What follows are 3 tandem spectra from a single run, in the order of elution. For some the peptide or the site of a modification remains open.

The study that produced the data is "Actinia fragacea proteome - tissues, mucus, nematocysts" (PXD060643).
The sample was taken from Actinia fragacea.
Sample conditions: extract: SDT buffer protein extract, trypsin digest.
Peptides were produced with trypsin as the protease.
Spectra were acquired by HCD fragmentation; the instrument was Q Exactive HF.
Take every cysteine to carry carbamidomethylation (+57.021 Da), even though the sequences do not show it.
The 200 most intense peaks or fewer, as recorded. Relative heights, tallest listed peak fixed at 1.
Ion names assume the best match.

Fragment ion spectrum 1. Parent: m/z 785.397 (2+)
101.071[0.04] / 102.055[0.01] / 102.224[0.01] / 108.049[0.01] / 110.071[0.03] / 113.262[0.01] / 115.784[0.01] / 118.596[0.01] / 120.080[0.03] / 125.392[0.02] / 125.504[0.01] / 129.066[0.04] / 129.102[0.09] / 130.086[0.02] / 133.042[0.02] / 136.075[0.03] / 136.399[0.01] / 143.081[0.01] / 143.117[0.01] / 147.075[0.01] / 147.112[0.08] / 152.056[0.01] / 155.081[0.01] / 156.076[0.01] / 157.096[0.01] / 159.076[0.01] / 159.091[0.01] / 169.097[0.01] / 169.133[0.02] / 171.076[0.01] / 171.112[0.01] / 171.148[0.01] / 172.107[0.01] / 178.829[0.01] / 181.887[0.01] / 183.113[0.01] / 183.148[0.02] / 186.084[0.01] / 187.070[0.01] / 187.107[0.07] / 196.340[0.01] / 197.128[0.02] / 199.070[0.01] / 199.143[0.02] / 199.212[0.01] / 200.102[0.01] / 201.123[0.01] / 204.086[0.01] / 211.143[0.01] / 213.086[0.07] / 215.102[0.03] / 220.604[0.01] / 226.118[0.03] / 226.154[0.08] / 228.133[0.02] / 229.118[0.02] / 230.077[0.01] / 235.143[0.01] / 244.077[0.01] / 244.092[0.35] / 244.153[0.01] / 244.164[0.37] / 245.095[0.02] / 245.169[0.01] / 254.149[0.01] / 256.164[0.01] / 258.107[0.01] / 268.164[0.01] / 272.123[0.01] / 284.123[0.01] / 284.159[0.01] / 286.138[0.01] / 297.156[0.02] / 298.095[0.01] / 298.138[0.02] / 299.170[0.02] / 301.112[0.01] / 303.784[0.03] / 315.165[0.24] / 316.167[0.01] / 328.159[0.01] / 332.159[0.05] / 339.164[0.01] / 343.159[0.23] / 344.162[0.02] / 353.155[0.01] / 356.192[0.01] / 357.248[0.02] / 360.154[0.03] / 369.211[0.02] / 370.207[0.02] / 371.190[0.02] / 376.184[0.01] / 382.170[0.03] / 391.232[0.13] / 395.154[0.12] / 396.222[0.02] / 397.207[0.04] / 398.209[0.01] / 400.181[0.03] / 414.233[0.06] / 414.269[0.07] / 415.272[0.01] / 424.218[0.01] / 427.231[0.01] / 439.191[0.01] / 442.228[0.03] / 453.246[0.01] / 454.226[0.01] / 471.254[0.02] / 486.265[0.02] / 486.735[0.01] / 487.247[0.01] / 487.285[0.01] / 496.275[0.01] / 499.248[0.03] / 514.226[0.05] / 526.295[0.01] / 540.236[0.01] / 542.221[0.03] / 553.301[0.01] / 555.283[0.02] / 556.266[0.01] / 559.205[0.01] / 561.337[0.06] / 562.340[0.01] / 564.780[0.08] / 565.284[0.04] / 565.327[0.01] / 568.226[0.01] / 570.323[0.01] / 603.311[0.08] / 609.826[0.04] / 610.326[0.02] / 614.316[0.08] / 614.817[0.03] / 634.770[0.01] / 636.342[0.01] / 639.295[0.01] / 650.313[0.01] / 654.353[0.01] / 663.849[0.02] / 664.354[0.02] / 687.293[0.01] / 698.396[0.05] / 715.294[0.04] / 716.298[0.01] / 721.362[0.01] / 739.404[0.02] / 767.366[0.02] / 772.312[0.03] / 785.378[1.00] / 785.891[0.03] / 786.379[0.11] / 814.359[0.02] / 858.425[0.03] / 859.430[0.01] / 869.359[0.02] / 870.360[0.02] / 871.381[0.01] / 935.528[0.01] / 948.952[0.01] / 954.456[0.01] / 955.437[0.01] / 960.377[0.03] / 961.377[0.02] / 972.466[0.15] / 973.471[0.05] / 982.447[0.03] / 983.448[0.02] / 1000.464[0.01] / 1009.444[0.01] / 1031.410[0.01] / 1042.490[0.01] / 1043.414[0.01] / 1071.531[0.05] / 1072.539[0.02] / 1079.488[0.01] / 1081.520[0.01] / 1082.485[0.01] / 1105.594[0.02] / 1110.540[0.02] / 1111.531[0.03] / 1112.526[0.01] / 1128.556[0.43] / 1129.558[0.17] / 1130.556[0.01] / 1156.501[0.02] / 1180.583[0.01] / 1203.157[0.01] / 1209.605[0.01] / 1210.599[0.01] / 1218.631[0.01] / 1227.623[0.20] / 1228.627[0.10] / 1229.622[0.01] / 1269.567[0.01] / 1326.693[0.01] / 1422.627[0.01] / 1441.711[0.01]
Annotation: 101.071 -> a2, 110.071 -> imm. H, 120.080 -> imm. F, 129.066 -> b2, 129.102 -> y1-H2O, 130.086 -> y1-NH3, 133.042 -> imm. C(cam), 147.112 -> y1, 155.081 -> internal GP, 157.096 -> internal VG, 159.076 -> internal AD-CO, 171.148 -> internal VV-CO, 183.148 -> internal PI-CO, 187.070 -> internal AD, 187.107 -> internal DV-CO, 199.143 -> internal VV, 211.143 -> internal PI, 215.102 -> internal DV, 244.092 -> b3, 245.095 -> b3 isotope, 256.164 -> internal VVG, 268.164 -> internal GPI, 286.138 -> internal ADV, 298.095 -> internal CH, 315.165 -> a4, 316.167 -> a4 isotope, 343.159 -> b4, 344.162 -> b4 isotope, 357.248 -> y3, 370.207 -> internal VGVN, 371.190 -> internal DVVG, 414.233 -> a5, 414.269 -> y4, 415.272 -> y4 isotope, 424.218 -> b5-H2O, 442.228 -> b5, 471.254 -> a6, 486.735 -> y8(2+), 499.248 -> b6, 556.266 -> y10-NH3(2+), 559.205 -> internal NCHF, 561.337 -> y5, 562.340 -> y5 isotope, 564.780 -> y10(2+), 565.284 -> y10(2+) isotope, 614.316 -> y11(2+), 614.817 -> y11(2+) isotope, 663.849 -> y12(2+), 664.354 -> y12(2+) isotope, 698.396 -> y6, 721.362 -> y13(2+), 858.425 -> y7, 859.430 -> y7 isotope, 955.437 -> y8-NH3, 972.466 -> y8, 973.471 -> y8 isotope, 1009.444 -> b10, 1071.531 -> y9, 1072.539 -> y9 isotope, 1111.531 -> y10-NH3, 1112.526 -> y10-NH3 isotope, 1128.556 -> y10, 1129.558 -> y10 isotope, 1130.556 -> y10 2nd isotope, 1227.623 -> y11, 1228.627 -> y11 isotope, 1229.622 -> y11 2nd isotope, 1326.693 -> y12, 1441.711 -> y13
Proposed sequence: GADVVGVNCHFGPIK, probability 95%
Modified residues: only the fixed ones | Formula: C69H108N20O20S | Share of listed intensity explained: 48% | Backbone bonds with an ion: 12 of 14

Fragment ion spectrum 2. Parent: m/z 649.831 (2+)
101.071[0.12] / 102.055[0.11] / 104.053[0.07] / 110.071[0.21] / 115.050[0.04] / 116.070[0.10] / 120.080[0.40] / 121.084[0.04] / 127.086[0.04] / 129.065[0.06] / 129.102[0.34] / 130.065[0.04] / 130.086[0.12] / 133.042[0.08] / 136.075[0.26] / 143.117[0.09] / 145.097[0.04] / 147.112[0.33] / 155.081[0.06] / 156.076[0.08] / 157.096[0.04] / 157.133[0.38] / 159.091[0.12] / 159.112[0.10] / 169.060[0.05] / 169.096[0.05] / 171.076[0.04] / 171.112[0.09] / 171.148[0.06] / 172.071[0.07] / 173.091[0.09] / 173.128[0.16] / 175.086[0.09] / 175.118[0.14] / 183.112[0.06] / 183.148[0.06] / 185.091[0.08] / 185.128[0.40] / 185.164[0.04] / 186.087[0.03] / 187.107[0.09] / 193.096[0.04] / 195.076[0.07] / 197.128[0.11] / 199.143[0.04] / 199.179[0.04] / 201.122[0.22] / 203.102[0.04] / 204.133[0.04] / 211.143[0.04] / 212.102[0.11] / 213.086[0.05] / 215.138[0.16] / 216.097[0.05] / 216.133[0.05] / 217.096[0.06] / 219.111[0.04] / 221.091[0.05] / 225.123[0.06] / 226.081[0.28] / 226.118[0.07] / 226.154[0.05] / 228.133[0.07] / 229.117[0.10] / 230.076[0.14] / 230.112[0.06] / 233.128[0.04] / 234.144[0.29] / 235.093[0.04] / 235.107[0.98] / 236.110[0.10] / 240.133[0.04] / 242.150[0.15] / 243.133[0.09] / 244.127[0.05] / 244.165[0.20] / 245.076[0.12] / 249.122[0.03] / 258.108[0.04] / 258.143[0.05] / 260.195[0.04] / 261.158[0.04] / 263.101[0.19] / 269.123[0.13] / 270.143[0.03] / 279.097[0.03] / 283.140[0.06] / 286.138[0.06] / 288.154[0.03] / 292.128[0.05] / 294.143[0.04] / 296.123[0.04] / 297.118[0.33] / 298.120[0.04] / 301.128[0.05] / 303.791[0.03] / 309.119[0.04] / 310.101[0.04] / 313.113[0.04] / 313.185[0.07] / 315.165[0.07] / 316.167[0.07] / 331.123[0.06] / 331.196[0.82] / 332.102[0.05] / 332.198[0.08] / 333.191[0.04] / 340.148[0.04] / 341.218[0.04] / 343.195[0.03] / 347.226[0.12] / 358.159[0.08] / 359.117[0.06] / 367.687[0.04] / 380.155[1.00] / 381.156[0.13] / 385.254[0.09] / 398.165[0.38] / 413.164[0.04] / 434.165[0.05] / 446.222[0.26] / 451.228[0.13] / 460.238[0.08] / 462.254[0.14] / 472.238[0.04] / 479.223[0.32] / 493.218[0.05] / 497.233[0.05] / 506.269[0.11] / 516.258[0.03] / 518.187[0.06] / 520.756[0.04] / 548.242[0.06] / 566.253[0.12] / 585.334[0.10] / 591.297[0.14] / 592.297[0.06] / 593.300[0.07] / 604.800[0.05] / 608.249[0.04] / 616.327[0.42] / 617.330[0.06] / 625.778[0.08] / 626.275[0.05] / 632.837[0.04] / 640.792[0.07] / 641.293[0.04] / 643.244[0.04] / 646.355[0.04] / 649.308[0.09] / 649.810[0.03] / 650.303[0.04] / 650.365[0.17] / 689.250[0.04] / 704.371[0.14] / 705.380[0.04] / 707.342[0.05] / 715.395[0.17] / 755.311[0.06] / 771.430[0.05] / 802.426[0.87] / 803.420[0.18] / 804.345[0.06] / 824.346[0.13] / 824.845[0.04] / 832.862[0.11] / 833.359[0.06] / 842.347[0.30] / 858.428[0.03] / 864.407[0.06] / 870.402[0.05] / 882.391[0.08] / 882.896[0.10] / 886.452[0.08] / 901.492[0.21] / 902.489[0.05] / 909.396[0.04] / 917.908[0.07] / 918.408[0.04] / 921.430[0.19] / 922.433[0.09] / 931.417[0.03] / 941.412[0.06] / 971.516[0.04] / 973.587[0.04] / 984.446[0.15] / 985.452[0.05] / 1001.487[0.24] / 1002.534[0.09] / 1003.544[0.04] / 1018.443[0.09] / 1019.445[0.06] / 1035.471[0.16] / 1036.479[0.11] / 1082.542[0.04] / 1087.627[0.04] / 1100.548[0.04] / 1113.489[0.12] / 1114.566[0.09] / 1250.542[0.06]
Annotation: 129.102 -> y1-H2O, 130.086 -> y1-NH3, 147.112 -> y1, 169.060 -> b2, 212.102 -> internal GAT-H2O, 216.133 -> y2-H2O, 226.081 -> b3, 226.118 -> internal SVG-H2O, 230.112 -> internal GAT, 234.144 -> y2, 244.127 -> internal SVG, 269.123 -> a4, 270.143 -> internal TVS-H2O, 286.138 -> internal GID, 288.154 -> internal TVS, 297.118 -> b4, 298.120 -> b4 isotope, 313.185 -> y3-H2O, 331.196 -> y3, 332.198 -> y3 isotope, 343.195 -> internal VSVG, 380.155 -> b5-H2O, 381.156 -> b5-H2O isotope, 398.165 -> b5, 446.222 -> y4, 479.223 -> b6-H2O, 497.233 -> b6, 566.253 -> b7-H2O, 616.327 -> y6, 617.330 -> y6 isotope, 715.395 -> y7, 802.426 -> y8, 901.492 -> y9, 902.489 -> y9 isotope, 1002.534 -> y10, 1003.544 -> y10 isotope
Proposed sequence: AN(-nh3)GATVSVGIDPSK, probability 70%

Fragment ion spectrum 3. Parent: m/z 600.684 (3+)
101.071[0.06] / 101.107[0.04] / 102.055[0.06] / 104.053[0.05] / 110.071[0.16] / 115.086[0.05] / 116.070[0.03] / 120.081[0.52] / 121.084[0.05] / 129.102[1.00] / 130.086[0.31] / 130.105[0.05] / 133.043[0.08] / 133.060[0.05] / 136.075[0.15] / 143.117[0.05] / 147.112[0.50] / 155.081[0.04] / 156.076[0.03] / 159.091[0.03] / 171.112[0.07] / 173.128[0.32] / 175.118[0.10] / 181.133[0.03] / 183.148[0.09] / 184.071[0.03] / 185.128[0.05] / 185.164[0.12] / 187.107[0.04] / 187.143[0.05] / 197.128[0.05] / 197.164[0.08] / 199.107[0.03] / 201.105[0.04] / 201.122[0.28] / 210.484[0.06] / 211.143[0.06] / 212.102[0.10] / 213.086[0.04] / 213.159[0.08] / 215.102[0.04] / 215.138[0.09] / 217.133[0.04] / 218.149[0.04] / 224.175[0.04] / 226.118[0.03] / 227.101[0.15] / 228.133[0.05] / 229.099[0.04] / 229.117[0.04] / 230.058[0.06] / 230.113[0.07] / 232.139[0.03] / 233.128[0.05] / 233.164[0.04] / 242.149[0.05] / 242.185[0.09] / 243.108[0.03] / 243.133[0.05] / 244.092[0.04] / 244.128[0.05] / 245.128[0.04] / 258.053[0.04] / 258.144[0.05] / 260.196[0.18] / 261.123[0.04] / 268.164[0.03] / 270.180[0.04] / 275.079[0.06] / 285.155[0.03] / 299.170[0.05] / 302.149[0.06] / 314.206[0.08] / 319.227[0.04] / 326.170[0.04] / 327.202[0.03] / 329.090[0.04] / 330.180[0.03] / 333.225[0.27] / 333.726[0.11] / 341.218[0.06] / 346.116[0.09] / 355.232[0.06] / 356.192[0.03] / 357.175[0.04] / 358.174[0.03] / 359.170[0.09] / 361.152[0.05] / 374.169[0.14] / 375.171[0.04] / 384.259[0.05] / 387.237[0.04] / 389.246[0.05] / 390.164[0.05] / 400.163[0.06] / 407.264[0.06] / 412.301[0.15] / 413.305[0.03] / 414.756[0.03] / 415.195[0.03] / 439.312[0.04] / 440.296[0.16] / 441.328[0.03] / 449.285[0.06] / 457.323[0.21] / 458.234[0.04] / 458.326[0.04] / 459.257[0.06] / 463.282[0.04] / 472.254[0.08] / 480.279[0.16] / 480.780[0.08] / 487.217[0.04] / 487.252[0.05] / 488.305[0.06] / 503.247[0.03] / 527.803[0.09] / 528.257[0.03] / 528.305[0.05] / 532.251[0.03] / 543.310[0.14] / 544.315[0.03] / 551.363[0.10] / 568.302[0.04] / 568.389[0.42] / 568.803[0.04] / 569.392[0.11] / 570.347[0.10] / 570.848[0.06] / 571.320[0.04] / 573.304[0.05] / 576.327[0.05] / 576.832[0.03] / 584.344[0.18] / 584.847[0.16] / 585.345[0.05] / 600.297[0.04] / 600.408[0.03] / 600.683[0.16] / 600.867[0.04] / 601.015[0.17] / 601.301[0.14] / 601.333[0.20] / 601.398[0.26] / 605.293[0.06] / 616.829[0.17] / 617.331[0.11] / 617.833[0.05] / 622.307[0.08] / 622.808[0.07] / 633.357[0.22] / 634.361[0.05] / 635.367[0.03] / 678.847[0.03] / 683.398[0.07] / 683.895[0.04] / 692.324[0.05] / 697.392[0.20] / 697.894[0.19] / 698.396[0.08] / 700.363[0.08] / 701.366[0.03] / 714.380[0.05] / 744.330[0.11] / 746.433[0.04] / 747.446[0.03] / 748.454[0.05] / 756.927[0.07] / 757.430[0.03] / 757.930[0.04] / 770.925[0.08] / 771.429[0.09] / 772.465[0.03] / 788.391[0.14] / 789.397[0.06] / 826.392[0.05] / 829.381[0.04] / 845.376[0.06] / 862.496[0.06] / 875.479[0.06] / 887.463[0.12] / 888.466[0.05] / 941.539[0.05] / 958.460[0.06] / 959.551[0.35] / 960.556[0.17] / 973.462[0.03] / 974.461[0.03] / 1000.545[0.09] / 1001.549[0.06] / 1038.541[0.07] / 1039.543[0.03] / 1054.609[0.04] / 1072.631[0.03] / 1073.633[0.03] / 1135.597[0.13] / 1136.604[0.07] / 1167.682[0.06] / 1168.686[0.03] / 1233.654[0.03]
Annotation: 101.107 -> imm. K, 102.055 -> imm. E, 120.081 -> imm. F, 121.084 -> imm. F isotope, 129.102 -> y1-H2O, 130.086 -> y1-NH3, 130.105 -> y1-H2O isotope, 136.075 -> imm. Y, 147.112 -> y1, 242.185 -> y2-H2O, 260.196 -> y2, 270.180 -> internal GIV, 333.225 -> b6(2+), 333.726 -> b6(2+) isotope, 358.174 -> internal PPY, 374.169 -> internal PEF, 375.171 -> internal PEF isotope, 390.164 -> internal PYE, 407.264 -> y3, 412.301 -> a4, 413.305 -> a4 isotope, 440.296 -> b4, 463.282 -> b8(2+), 487.217 -> internal PPYE, 487.252 -> internal LPEF, 503.247 -> internal PYEL, 527.803 -> b9(2+), 528.305 -> b9(2+) isotope, 551.363 -> b5-NH3, 568.302 -> y9(2+), 568.389 -> b5, 568.803 -> y9(2+) isotope, 569.392 -> b5 isotope, 584.344 -> b10(2+), 584.847 -> b10(2+) isotope, 585.345 -> b10(2+) 2nd isotope, 600.297 -> internal PPYEL, 600.683 -> prec(3+), 601.015 -> prec(3+) isotope, 616.829 -> y10(2+), 617.331 -> y10(2+) isotope, 617.833 -> y10(2+) 2nd isotope, 633.357 -> y5, 634.361 -> y5 isotope, 635.367 -> y5 2nd isotope, 697.392 -> b12(2+), 697.894 -> b12(2+) isotope, 698.396 -> b12(2+) 2nd isotope, 746.433 -> y6, 770.925 -> b13(2+), 771.429 -> b13(2+) isotope, 875.479 -> y7, 1038.541 -> y8, 1039.543 -> y8 isotope, 1135.597 -> y9, 1136.604 -> y9 isotope, 1167.682 -> b10, 1168.686 -> b10 isotope
Proposed sequence: R(me)GIVKPPYELPEFIK, probability 85%
Modified residues: methylation on R1 | Formula: C87H138N20O21 | Share of listed intensity explained: 45% | Backbone bonds with an ion: 10 of 14